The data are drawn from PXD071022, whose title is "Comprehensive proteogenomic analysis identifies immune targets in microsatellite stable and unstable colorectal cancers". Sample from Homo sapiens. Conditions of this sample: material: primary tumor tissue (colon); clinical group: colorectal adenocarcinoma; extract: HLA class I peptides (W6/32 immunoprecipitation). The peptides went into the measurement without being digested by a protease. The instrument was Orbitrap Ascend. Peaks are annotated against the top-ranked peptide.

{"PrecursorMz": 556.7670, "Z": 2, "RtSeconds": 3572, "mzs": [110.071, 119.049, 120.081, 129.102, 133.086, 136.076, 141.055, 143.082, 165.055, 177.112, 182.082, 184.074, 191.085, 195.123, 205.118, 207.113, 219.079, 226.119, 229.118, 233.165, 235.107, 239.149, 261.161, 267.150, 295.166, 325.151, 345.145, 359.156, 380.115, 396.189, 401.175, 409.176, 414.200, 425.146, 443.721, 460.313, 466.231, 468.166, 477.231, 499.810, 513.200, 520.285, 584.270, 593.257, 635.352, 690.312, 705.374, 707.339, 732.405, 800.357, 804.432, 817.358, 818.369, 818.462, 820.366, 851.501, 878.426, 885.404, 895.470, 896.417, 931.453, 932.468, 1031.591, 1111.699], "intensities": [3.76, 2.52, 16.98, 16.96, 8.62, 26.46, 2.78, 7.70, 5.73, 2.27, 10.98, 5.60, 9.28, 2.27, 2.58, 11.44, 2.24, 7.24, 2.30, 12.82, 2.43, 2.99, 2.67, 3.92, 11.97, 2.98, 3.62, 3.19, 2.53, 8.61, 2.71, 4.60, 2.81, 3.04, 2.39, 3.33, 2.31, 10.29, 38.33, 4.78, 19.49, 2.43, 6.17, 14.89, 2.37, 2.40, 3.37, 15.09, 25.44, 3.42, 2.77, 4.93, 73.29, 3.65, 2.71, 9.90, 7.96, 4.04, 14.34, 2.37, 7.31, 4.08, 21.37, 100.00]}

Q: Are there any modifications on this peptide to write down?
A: No modifications to list.

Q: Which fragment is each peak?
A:
* 182.082 = y1
* 295.166 = y2
* 878.426 = y7
* 235.107 = b2
* 593.257 = b5
* 690.312 = b6
* 818.369 = b7
* 931.453 = b8
* 466.231 = b8 2+
* 800.357 = b7-H2O
* 401.175 = b7-NH3 2+
* 207.113 = a2
* 359.156 = int(KDD)
* 120.081 = imm. F
* 136.076 = imm. Y

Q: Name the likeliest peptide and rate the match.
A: SFKDDPQLY
Estimated confidence: 0.99

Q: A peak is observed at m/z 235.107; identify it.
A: The ion observed at m/z 235.107 is b2. It represents the first 2 residues (SF), charge 1+.

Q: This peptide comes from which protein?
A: Rho guanine nucleotide exchange factor 16 (ARHGEF16, Q5VV41), residues 208 to 216.